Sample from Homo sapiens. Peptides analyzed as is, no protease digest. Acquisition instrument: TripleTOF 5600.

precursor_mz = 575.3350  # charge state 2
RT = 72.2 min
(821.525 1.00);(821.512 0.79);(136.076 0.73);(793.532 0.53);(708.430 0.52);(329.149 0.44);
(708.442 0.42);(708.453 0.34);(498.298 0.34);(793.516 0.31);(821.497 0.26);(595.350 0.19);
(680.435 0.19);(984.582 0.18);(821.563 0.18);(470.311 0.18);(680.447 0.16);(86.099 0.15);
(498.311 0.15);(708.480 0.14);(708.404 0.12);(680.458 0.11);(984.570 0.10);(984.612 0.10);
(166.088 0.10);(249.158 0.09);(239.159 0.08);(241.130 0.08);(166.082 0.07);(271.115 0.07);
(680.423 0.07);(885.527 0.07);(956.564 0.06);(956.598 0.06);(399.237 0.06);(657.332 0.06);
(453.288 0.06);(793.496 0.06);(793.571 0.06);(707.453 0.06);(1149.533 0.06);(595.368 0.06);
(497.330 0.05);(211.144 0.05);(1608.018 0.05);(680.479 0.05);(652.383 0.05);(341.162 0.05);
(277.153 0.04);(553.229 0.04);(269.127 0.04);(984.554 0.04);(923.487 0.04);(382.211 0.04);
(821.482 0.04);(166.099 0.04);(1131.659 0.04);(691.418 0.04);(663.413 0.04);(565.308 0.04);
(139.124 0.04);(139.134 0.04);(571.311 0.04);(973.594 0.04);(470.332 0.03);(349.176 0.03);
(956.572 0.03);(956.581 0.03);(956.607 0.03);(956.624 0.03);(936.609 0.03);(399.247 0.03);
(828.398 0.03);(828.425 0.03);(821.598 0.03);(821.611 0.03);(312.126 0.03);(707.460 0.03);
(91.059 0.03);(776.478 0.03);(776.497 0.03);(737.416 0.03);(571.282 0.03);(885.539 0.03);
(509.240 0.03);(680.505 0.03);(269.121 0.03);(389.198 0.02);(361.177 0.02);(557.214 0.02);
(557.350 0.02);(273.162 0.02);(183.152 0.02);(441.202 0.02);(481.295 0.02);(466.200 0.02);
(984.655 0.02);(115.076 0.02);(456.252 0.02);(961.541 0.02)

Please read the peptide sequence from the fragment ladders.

With m/z 575.3350 and charge 2+, the precursor has a neutral mass of 1148.655 Da.

y-ion ladder, read starting at the C-terminus, from H2O plus a proton (19.018):
y1 166.088: +147.070 = F
y2 329.149: +163.061 = Y
y? 652.383: +323.234 = an unassigned stretch
Beyond the last y ion, up to the whole peptide (MH+): 497.28 = an unassigned stretch

Take a proton (1.007) as the start and read the b series from the N-terminus:
b? 399.237: +398.230 = an unassigned stretch
b? 498.298: +99.061 = V
b? 595.350: +97.052 = P
b? 708.442: +113.092 = L/I
b? 821.525: +113.083 = L/I
b? 984.582: +163.057 = Y
The last b ion falls 147.07 short of MH+ minus water, which corresponds to F

Result: <398.230>VPLLYF, incomplete where a mass is shown. Any L could be I.

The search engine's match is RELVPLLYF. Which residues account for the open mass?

398.230 = REL (calculated 398.228)
The whole peptide comes to 1148.659 Da, against 1148.655 measured.

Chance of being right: 0.99
Identified fragments: 166.088 y(1), 329.149 y(2), 652.383 y(5), 399.237 b(3), 498.298 b(4), 595.350 b(5), 708.442 b(6), 821.525 b(7), 984.582 b(8), 269.127 b(2)-NH3, 382.211 b(3)-NH3, 691.418 b(6)-NH3, 470.311 a(4), 680.447 a(6), 793.532 a(7), 956.598 a(8), 86.099 imm(L/I), 136.076 imm(Y)